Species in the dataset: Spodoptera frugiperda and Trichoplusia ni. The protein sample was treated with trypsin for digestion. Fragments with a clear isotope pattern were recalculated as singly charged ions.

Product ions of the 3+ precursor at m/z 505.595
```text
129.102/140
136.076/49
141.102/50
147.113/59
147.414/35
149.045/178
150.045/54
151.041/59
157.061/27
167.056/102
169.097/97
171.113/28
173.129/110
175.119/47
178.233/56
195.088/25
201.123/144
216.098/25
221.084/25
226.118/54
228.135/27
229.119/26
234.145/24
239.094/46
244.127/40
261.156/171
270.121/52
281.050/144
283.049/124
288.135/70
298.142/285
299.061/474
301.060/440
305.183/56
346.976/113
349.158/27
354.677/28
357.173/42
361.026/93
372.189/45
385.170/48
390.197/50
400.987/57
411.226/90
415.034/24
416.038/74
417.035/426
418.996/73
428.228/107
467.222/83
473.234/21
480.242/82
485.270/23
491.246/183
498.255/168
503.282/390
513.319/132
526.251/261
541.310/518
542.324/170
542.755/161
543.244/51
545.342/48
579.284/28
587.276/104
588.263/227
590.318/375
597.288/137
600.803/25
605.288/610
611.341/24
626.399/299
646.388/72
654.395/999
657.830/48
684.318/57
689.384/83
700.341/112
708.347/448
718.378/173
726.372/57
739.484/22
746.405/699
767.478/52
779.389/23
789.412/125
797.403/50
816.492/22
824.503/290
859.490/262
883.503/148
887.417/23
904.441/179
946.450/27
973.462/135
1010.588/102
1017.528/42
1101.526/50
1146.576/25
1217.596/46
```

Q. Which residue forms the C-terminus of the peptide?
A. The residue is lysine (K).

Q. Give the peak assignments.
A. 147.113 y1, 261.156 y2, 390.197 y3, 491.246 y4, 605.288 y5, 718.378 y6, 789.412 y7, 904.441 y8, 1017.528 y9, 1146.576 y10, 1217.596 y11, 657.830 y12(2+), 201.123 b2, 498.255 b5, 611.341 b6, 726.372 b7, 797.403 b8, 129.102 y1-H2O, 244.127 y2-NH3, 372.189 y3-H2O, 473.234 y4-H2O, 587.276 y5-H2O, 588.263 y5-NH3, 887.417 y8-NH3, 480.242 b5-H2O, 708.347 b7-H2O, 779.389 b8-H2O, 173.129 a2, 298.142 int(PAE), 385.170 int(SPAE), 411.226 int(PAEI), 526.251 int(PAEID), 597.288 int(PAEIDA)

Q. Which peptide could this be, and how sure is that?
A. LSPAEIDALNTENK 0.99

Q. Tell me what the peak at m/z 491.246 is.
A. That's y4 at m/z 491.246, in other words the last 4 residues (TENK), charge 1+.

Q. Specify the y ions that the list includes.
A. y1, y2, y3, y4, y5, y6, y7, y8, y9, y10, y11 and y12.

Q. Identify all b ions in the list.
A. b2, b5, b6, b7 and b8.

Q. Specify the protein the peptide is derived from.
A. Eukaryotic translation initiation factor 3 subunit L (LOC118272766, A0A2H1X138, Spodoptera frugiperda), residues 178 to 191 (other genes whose proteins hold it: 1).